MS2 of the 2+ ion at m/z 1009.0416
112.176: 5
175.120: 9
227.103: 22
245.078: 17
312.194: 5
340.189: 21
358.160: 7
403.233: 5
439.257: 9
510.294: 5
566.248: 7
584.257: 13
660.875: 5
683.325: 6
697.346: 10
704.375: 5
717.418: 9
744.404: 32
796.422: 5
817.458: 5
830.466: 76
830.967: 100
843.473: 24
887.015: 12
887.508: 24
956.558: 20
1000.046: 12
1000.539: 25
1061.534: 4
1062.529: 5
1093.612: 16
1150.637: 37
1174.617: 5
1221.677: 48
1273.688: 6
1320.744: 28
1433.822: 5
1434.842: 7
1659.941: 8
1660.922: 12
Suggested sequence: EDIPEIVAGHLVGGQVVER
Confidence in the match: 0.99
PTMs: none
Molecular formula: C88H145N25O29
Mass error: +2.3 ppm
Bonds covered: 12 of 18
Source protein: NADH-quinone oxidoreductase subunit F (SAMN02745219_03254, A0A1M6LVU7)
Location: 126-144
Neutral mass: 2016.069 Da
Specificity: one end was not made by the enzyme
Order not fixed by the main ion series: E1-D2, P4-E5, G13-V16, V17-E18
Explained peaks:
y16++ isotope: 830.97
y16++: 830.47
y12: 1221.68
y11: 1150.64
y7: 744.40
y13: 1320.74
precursor-NH3++: 1000.54
y17++ isotope: 887.51
y8: 843.47
internal-PE: 227.10
internal-IPE: 340.19
y9: 956.56
b2: 245.08
y10: 1093.61
b5: 584.26
y17++: 887.02
precursor-H2O++: 1000.05
b6: 697.35
y14++: 717.42
internal-PEIV: 439.26
y1: 175.12
y16: 1659.94
b3: 358.16
b5-H2O: 566.25
b12: 1273.69
y13++: 660.88
b11: 1174.62
internal-PEIVA: 510.29
y3: 403.23
y14: 1433.82
b10 isotope: 1062.53
b10: 1061.53

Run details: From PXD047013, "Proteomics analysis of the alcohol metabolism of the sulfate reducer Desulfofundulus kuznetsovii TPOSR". Biological source: Desulfofundulus sp. TPOSR. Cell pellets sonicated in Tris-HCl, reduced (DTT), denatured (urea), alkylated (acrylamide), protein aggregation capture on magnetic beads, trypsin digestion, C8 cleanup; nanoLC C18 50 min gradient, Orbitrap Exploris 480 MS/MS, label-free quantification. Conditions of this sample: strain: TPOSR (DSM 110707); genome: GCF_011393055.1; material: cells; treatment: lactate (20 mM) as electron donor; time: mid-exponential phase. Protease used: trypsin. Instrument: Orbitrap Exploris 480, HCD.